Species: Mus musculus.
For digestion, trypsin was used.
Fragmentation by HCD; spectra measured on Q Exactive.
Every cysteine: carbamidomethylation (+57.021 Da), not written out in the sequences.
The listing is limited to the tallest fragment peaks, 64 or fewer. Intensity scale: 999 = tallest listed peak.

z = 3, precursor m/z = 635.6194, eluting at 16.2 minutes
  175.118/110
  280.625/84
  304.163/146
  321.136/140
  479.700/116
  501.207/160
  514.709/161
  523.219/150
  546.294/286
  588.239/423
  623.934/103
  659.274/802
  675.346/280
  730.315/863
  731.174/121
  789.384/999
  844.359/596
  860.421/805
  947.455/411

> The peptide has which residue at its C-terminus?
Arginine, symbol R.

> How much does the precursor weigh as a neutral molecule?
1903.836 Da; that is (m/z − 1.00728) times 3.

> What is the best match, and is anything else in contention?
RDDNSAANNSANEK[+114.0429]ER
Assignment confidence: 0.99
Other possibilities: -

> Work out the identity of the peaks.
y1 175.118, y2 304.163, b6-H2O^2+ 321.136, b9^2+ 479.700, b4 501.207, b10-NH3^2+ 514.709, b10^2+ 523.219, y3 546.294, b5 588.239, b6 659.274, y4 675.346, b7 730.315, y5 789.384, b8 844.359, y6 860.421, y7 947.455

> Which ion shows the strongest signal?
The ion y5 gives the peak at m/z 789.384; it corresponds to the last 5 residues (NEKER), charge 1+.

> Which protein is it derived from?
Eukaryotic translation initiation factor 4 gamma 2 (Eif4g2, Q62448), residues 58 to 73.

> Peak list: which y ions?
y1, y2, y3, y4, y5, y6 and y7.